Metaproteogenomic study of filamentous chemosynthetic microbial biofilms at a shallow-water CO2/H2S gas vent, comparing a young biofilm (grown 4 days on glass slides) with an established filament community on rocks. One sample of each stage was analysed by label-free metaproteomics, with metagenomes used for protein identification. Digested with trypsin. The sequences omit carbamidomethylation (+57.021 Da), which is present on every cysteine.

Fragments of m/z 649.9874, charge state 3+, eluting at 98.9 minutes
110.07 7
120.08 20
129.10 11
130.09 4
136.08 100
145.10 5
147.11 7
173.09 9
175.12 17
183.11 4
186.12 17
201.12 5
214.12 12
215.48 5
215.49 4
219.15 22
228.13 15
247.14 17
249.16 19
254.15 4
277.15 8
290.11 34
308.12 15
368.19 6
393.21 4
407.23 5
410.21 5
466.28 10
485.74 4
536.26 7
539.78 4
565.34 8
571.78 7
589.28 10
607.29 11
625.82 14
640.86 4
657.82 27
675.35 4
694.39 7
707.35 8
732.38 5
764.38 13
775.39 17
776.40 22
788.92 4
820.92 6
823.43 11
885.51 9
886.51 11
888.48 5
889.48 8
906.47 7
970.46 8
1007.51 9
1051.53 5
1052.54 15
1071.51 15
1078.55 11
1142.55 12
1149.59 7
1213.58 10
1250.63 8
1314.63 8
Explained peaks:
136.08 → imm. Y
145.10 → internal-TA-CO
173.09 → internal-TA
175.12 → y1
183.11 → internal-VT-H2O
186.12 → internal-NV-CO
201.12 → internal-VT
214.12 → internal-NV
228.13 → internal-LN
249.16 → internal-YL-CO
277.15 → internal-YL
290.11 → b3-H2O
308.12 → b3
466.28 → y3
485.74 → y7 2+
536.26 → y8 2+
539.78 → y9-CH4SO 2+
565.34 → y4
571.78 → y9 2+
607.29 → y10 2+
625.82 → y11-CH4SO 2+
657.82 → y11 2+
675.35 → y12-CH4SO 2+
694.39 → y5
707.35 → y12 2+
732.38 → y13-CH4SO 2+
764.38 → y13 2+
788.92 → y14-CH4SO 2+
820.92 → y14 2+
823.43 → y6
906.47 → y7-CH4SO
970.46 → y7
1007.51 → y8-CH4SO
1071.51 → y8
1078.55 → y9-CH4SO
1142.55 → y9
1149.59 → y10-CH4SO
1213.58 → y10
1250.63 → y11-CH4SO
1314.63 → y11
Potential peptides: {"GSYLNVTAATM[Oxidation]EEVYKR": "firm, 99%"}
Modifications: oxidation on M11
Chemical formula: C84H134N22O29S
Monoisotopic mass: 1946.9408 Da
Share of listed intensity explained: 69%
Cleavages seen: 13 of 16
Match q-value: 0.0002
Residues whose order the peaks leave open: G1-Y3, Y15-K16